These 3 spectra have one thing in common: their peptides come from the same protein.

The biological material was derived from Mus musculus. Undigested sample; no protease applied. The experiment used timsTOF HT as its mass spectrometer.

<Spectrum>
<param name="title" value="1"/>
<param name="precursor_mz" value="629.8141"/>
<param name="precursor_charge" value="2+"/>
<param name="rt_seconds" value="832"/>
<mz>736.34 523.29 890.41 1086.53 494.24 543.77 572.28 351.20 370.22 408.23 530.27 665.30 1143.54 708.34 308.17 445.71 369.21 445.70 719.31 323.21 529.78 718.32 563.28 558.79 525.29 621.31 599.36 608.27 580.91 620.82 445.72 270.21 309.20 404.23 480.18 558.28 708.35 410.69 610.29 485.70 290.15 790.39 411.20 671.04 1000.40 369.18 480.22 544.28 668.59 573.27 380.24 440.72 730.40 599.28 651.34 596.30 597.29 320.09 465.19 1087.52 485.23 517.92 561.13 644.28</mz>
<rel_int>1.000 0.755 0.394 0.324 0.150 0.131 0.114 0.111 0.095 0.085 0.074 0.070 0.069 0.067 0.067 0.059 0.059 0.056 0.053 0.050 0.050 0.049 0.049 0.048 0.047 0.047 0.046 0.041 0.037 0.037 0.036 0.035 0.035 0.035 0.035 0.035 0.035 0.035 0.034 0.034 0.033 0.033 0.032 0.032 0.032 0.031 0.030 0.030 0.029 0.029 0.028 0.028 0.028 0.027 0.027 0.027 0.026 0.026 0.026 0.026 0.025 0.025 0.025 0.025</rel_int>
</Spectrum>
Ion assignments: 308.17 is b3, 351.20 is y4-H2O, 369.21 is y4, 408.23 is internal PGPVG, 445.71 is b10++, 480.22 is b5, 485.23 is b11-H2O++, 494.24 is b11++, 523.29 is y6, 543.77 is b12++, 563.28 is b13-H2O++, 572.28 is b13++, 608.27 is b6, 620.82 is precursor-H2O++, 621.31 is precursor-NH3++, 651.34 is y8, 665.30 is b7, 708.34 is a8, 718.32 is b8-H2O, 719.31 is b8-NH3, 736.34 is b8, 890.41 is b10, 1086.53 is b12, 1143.54 is b13
Top candidate: GLHGDQGAPGPVGP
Chance of being right: 0.99
Not ruled out: -

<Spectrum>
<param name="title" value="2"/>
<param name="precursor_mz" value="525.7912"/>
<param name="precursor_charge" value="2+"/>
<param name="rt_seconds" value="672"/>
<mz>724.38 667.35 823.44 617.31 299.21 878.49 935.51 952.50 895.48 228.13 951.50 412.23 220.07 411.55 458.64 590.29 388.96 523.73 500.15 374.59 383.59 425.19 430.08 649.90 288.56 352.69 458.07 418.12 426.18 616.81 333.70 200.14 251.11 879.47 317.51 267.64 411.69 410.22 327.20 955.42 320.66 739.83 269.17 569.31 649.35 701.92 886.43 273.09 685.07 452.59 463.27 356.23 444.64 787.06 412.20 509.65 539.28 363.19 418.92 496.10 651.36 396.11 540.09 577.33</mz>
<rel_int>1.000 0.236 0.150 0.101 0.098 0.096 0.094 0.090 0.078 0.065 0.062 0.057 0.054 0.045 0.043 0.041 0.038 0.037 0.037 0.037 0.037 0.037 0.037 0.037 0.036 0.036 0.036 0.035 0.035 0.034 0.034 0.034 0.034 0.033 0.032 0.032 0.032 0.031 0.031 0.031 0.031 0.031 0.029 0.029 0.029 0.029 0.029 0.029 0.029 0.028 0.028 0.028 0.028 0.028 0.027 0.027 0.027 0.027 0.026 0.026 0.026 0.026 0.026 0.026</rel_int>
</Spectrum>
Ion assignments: 200.14 is a3, 228.13 is b3, 327.20 is b4, 412.23 is y9++, 463.27 is b6-H2O, 649.35 is y7-H2O, 667.35 is y7, 724.38 is y8, 823.44 is y9, 878.49 is b10, 935.51 is b11, 951.50 is y11
Top candidate: VGAVGPRGPSGP
Chance of being right: 0.99
Not ruled out: -

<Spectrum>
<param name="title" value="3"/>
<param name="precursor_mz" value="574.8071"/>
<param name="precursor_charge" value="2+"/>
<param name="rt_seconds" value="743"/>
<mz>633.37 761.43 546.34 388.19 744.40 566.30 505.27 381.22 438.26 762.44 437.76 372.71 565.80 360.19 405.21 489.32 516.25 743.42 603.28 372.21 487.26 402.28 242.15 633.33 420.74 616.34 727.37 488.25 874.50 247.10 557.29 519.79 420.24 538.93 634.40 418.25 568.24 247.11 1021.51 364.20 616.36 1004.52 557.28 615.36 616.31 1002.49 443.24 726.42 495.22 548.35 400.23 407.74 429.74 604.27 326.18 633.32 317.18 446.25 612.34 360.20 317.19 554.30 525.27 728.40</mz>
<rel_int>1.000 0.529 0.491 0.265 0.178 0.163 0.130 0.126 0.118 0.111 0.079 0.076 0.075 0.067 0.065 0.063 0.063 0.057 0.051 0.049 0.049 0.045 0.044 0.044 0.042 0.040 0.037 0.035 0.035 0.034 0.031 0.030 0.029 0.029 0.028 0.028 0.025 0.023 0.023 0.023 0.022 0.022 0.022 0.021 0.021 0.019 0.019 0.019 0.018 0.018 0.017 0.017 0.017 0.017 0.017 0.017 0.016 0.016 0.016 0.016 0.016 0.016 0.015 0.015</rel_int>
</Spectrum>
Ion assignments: 242.15 is internal LQ, 247.11 is a2, 317.19 is y6++, 360.19 is a3, 372.21 is y7-H2O++, 372.71 is y7-NH3++, 381.22 is y7++, 388.19 is b3, 402.28 is y3, 405.21 is internal YLQ, 437.76 is y8++, 488.25 is a4, 489.32 is y4, 516.25 is b4, 546.34 is y5, 565.80 is precursor-H2O++, 566.30 is precursor-NH3++, 603.28 is b5, 615.36 is y6-H2O, 616.34 is y6-NH3, 633.37 is y6, 743.42 is y7-H2O, 744.40 is y7-NH3, 761.43 is y7, 874.50 is y8, 1002.49 is b9
Top candidate: (pyro)-QYLQSGSVRK
Chance of being right: 0.99
Not ruled out: -

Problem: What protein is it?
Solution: Collagen alpha-2(I) chain (Col1a2, Q01149).

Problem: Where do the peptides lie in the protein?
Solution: QYLQSGSVRK (23-32), VGAVGPRGPSGP (996-1007), GLHGDQGAPGPVGP (1042-1055).

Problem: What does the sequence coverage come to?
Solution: The covered part amounts to 36 of 1372 residues (3%).